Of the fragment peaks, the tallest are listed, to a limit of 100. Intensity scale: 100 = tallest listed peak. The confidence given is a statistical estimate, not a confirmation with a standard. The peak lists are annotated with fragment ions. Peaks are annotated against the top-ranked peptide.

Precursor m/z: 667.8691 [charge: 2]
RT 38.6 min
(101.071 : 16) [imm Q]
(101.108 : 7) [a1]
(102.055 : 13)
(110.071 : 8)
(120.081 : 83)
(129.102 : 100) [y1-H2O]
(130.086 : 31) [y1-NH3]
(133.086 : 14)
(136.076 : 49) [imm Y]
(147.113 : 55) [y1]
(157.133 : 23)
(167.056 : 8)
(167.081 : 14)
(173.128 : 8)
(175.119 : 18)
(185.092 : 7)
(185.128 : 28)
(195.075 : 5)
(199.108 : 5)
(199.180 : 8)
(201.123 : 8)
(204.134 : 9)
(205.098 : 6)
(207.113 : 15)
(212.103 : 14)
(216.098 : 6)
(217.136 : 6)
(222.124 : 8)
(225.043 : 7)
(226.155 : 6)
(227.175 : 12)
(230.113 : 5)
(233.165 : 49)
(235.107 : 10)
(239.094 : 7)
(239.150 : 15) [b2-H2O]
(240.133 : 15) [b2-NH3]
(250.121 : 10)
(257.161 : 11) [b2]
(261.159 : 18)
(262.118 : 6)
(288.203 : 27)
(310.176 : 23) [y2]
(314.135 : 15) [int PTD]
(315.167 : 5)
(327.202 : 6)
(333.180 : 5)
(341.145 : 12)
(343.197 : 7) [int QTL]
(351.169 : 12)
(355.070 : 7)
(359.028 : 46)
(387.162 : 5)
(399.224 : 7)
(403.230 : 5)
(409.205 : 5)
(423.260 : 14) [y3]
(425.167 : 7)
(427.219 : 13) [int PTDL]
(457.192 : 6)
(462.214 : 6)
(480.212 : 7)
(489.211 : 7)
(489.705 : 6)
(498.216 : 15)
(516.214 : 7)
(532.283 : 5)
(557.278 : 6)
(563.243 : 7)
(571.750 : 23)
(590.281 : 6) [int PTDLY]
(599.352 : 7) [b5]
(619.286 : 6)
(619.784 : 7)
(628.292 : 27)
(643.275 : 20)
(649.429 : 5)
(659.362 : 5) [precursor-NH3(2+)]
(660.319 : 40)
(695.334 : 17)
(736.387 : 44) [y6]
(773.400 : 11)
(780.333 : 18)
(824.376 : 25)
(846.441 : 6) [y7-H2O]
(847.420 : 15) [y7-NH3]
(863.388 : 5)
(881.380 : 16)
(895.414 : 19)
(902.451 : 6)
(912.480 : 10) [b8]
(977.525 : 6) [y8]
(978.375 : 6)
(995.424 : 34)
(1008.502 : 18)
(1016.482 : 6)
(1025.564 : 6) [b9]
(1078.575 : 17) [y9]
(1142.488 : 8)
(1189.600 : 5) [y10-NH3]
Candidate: KQTLQPTDLYK
Reliability: 99%
Formula: C60H99N15O19 | Precursor error: -0.4 ppm | Bonds covered: 6 of 10 | Source protein: LD28489p (CG17338, Q8MT77) | Protein positions: 34-44 | Organism: Drosophila melanogaster | Neutral mass: 1333.724 Da

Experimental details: Species: Drosophila melanogaster. Protease used: trypsin. MS/MS on Q Exactive, fragmentation by HCD.